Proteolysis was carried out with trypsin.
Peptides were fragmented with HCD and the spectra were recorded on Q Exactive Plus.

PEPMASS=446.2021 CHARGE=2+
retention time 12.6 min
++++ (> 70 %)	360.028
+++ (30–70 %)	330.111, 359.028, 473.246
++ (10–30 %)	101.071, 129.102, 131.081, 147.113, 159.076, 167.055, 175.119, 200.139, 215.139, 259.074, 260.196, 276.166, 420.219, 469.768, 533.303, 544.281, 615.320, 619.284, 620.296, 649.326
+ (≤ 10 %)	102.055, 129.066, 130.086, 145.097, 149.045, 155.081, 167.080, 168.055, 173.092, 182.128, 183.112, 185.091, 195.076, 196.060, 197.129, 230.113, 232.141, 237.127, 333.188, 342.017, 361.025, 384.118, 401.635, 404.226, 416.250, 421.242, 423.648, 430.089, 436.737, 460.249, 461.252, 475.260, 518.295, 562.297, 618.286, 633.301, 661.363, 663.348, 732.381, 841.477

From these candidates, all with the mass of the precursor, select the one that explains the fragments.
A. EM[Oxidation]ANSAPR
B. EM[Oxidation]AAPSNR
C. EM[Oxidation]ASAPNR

Final answer: B, EM[Oxidation]AAPSNR.

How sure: 0.98
Ion assignments:
| m/z | ion |
|---|---|
| 102.055 | a1 |
| 175.119 | y1 |
| 237.127 | y4^2 |
| 259.074 | b2-H2O |
| 330.111 | b3-H2O |
| 473.246 | y4 |
| 544.281 | y5 |
| 615.320 | y6 |